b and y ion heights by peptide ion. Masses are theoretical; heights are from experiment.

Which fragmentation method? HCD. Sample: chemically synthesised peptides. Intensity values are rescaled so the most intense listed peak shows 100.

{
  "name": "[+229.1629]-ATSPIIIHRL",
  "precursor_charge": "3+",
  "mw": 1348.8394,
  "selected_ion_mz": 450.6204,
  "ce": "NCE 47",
  "peak_list": {"213.135": [4, "y3(2+)"],"288.203": [9, "y2"],"301.207": [28, "b1"],"402.255": [48, "b2"],"425.262": [37, "y3"],"489.287": [100, "b3"],"538.346": [33, "y4"],"586.340": [2, "b4"],"651.430": [12, "y5"],"699.424": [5, "b5"],"764.514": [1, "y6"]}
}

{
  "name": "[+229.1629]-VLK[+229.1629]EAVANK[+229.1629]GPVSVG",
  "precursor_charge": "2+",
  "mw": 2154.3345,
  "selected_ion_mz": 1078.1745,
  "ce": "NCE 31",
  "peak_list": {"329.239": [22, "b1"],"442.323": [12, "b2"],"458.261": [7, "y5"],"642.408": [4, "b8(2+)"],"799.581": [26, "b3"],"821.037": [75, "b9(2+)"],"849.548": [56, "b10(2+)"],"857.517": [10, "y13(2+)"],"872.540": [14, "y7"],"898.074": [8, "b11(2+)"],"914.059": [25, "y14(2+)"],"928.623": [21, "b4"],"947.608": [92, "b12(2+)"],"986.583": [24, "y8"],"991.124": [100, "b13(2+)"],"999.660": [25, "b5"],"1040.658": [80, "b14(2+)"],"1057.620": [30, "y9"],"1098.729": [30, "b6"],"1156.689": [5, "y10"],"1169.766": [15, "b7"],"1227.726": [11, "y11"],"1283.809": [14, "b8"],"1356.768": [13, "y12"],"1827.110": [6, "y14"]}
}

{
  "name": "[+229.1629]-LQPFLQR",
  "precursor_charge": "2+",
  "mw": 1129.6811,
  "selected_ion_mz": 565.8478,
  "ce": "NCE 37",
  "peak_list": {"175.119": [92, "y1"],"303.178": [6, "y2"],"343.254": [42, "b1"],"416.262": [7, "y3"],"471.313": [100, "b2"],"563.330": [6, "y4"],"568.366": [5, "b3"],"660.383": [57, "y5"],"715.434": [57, "b4"],"788.441": [41, "y6"],"828.518": [36, "b5"],"956.577": [25, "b6"]}
}

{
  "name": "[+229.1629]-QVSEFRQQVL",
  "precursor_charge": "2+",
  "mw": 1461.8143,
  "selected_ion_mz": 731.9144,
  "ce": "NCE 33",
  "peak_list": {"132.102": [5, "y1"],"231.170": [16, "y2"],"358.229": [100, "b1"],"359.229": [17, "y3"],"457.297": [47, "b2"],"487.287": [3, "y4"],"488.774": [46, "b6(2+)"],"544.329": [19, "b3"],"552.804": [18, "b7(2+)"],"553.304": [10, "y9(2+)"],"616.833": [68, "b8(2+)"],"643.389": [9, "y5"],"666.367": [70, "b9(2+)"],"673.372": [95, "b4"],"790.457": [70, "y6"],"820.440": [29, "b5"],"919.500": [7, "y7"],"976.541": [6, "b6"],"1006.532": [35, "y8"],"1105.600": [48, "y9"]}
}

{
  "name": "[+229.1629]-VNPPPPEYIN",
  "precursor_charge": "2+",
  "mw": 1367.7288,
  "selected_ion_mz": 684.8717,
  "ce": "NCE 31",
  "peak_list": {"133.061": [9, "y1"],"246.145": [10, "y2"],"329.239": [5, "b1"],"409.208": [2, "y3"],"443.282": [41, "b2"],"540.334": [22, "b3"],"637.387": [11, "b4"],"732.356": [3, "y6"],"734.440": [4, "b5"],"926.462": [5, "y8"],"960.535": [100, "b7"],"1123.599": [66, "b8"],"1236.683": [3, "b9"]}
}

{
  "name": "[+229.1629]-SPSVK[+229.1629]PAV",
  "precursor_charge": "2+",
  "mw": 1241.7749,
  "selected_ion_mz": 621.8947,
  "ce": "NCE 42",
  "peak_list": {"189.123": [3, "y2"],"286.176": [20, "y3"],"317.202": [100, "b1"],"463.797": [2, "y7(2+)"],"479.310": [52, "b5(2+)"],"501.287": [25, "b3"],"527.837": [3, "b6(2+)"],"563.355": [12, "b7(2+)"],"600.355": [30, "b4"],"643.434": [34, "y4"],"742.502": [5, "y5"],"829.534": [5, "y6"],"926.587": [26, "y7"],"957.613": [2, "b5"]}
}

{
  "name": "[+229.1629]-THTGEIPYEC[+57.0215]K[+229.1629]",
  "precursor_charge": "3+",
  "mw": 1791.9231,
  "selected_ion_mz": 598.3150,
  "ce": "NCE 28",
  "peak_list": {"268.657": [2, "y2(2+)"],"285.166": [2, "b3(2+)"],"313.677": [5, "b4(2+)"],"333.178": [1, "y3(2+)"],"376.276": [10, "y1"],"378.198": [83, "b5(2+)"],"414.710": [3, "y4(2+)"],"434.740": [45, "b6(2+)"],"463.236": [100, "y5(2+)"],"468.277": [6, "b2"],"483.266": [11, "b7(2+)"],"519.778": [6, "y6(2+)"],"536.306": [27, "y2"],"564.798": [3, "b8(2+)"],"569.324": [3, "b3"],"626.346": [2, "b4"],"629.319": [4, "b9(2+)"],"665.349": [26, "y3"],"755.389": [33, "b5"],"828.412": [14, "y4"],"868.473": [38, "b6"],"925.465": [43, "y5"]}
}

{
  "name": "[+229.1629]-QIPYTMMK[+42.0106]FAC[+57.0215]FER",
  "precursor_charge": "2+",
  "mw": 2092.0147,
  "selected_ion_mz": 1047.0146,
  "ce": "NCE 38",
  "peak_list": {"175.119": [9, "y1"],"304.162": [1, "y2"],"358.229": [100, "b1"],"451.230": [2, "y3"],"471.313": [36, "b2"],"568.366": [1, "b3"],"611.261": [2, "y4"],"682.298": [3, "y5"],"731.429": [3, "b4"],"829.366": [4, "y6"],"832.477": [2, "b5"],"963.517": [2, "b6"],"999.472": [2, "y7"],"1094.558": [2, "b7"],"1130.512": [3, "y8"],"1261.553": [3, "y9"],"1264.663": [2, "b8"],"1362.600": [3, "y10"],"1525.664": [2, "y11"],"1622.716": [27, "y12"],"1735.800": [3, "y13"]}
}

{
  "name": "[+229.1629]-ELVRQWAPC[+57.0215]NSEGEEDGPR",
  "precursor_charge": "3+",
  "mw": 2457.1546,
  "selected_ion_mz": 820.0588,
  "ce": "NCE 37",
  "peak_list": {"175.119": [11, "y1"],"272.172": [3, "y2"],"329.193": [100, "y3"],"359.213": [7, "b1"],"364.237": [7, "b4(2+)"],"428.266": [5, "b5(2+)"],"444.220": [6, "y4"],"472.297": [6, "b2"],"521.306": [7, "b6(2+)"],"556.824": [10, "b7(2+)"],"571.365": [7, "b3"],"573.263": [4, "y5"],"605.351": [2, "b8(2+)"],"673.768": [4, "y12(2+)"],"727.466": [3, "b4"],"742.388": [6, "b10(2+)"],"759.327": [8, "y7"],"785.904": [3, "b11(2+)"],"850.425": [6, "b12(2+)"],"855.525": [1, "b5"],"878.936": [3, "b13(2+)"],"888.369": [2, "y8"],"943.457": [4, "b14(2+)"],"975.401": [3, "y9"],"1007.978": [2, "b15(2+)"],"1041.604": [2, "b6"],"1050.482": [2, "y18(2+)"],"1065.492": [12, "b16(2+)"],"1089.444": [3, "y10"],"1112.641": [7, "b7"],"1142.529": [2, "b18(2+)"],"1249.475": [2, "y11"],"1346.528": [7, "y12"],"1417.565": [1, "y13"]}
}

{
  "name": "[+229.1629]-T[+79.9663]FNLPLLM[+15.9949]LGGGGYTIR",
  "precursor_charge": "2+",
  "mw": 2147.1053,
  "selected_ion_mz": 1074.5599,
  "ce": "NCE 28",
  "peak_list": {"175.119": [32, "y1"],"288.203": [7, "y2"],"389.251": [9, "y3"],"411.184": [79, "b1"],"558.253": [11, "b2"],"609.336": [5, "y5"],"666.357": [6, "y6"],"672.296": [42, "b3"],"682.374": [5, "y13(2+)"],"723.378": [13, "y7"],"780.400": [21, "y8"],"785.380": [100, "b4"],"882.432": [4, "b5"],"893.484": [19, "y9"],"995.516": [15, "b6"],"1040.519": [17, "y10"],"1108.600": [15, "b7"],"1153.603": [9, "y11"],"1255.636": [6, "b8"],"1266.688": [3, "y12"],"1363.740": [64, "y13"],"1368.720": [5, "b9"],"1476.824": [10, "y14"],"1590.867": [9, "y15"],"1737.936": [11, "y16"]}
}